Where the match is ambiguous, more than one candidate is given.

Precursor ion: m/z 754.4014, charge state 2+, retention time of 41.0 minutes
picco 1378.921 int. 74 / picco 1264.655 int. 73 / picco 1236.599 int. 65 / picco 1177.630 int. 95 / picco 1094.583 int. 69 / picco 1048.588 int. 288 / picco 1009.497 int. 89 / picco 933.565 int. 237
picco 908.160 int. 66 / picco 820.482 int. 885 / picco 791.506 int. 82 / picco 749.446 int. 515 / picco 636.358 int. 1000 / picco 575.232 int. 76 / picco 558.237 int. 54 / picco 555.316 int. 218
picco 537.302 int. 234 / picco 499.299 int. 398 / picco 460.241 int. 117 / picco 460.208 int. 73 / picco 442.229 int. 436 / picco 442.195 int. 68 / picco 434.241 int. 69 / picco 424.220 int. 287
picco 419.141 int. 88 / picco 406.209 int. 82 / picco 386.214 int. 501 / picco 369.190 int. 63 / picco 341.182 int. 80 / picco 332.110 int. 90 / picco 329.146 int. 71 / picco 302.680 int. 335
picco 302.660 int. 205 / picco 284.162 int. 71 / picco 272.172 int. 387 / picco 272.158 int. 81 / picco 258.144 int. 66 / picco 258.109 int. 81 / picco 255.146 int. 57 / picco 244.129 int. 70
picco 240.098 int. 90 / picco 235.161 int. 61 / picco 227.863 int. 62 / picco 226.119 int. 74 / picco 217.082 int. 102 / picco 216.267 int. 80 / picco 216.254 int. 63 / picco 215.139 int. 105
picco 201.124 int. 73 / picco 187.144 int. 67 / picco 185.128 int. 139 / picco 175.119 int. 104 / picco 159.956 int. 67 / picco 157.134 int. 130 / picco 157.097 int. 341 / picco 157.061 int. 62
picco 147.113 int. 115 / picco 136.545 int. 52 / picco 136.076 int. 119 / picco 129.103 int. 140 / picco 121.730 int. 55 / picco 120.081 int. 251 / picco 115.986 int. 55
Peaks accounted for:
129.103  a2
157.097  b2
157.134  internal-IA-CO
175.119  y1
185.128  internal-IA
217.082  internal-SE
226.119  b3-H2O
244.129  b3
255.146  y2-NH3
272.172  y2
332.110  internal-SED
369.190  y3-NH3
386.214  y3
419.141  internal-SSED
442.195  b5-H2O
460.208  b5
499.299  y4
575.232  b6
636.358  y5
749.446  y6
820.482  y7
933.565  y8
1009.497  b10
1048.588  y9
1177.630  y10
1264.655  y11
Candidates:
* VGSSEDIALHINPR - 99%
Molecular formula: C64H106N20O22; Calculated monoisotopic mass: 1506.7791 Da; Error: +6.1 ppm; Intensity explained: 59%; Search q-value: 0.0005; Measured neutral mass: 1506.788 Da

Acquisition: Faecal microbial cells extracted in phosphate/Tween buffer, SDS lysis with bead beating, acetone/methanol precipitation, LysC/trypsin digestion, C18 StageTips; EASY-nLC 1200 with 20 cm C18 column, 113 min gradient, Q Exactive HF top-12 DDA with HCD. Experimental condition: organism: mouse gut metagenome; material: faeces. The peptides result from digestion with trypsin. The fragmentation method was HCD, and the measurements were made on Q Exactive HF.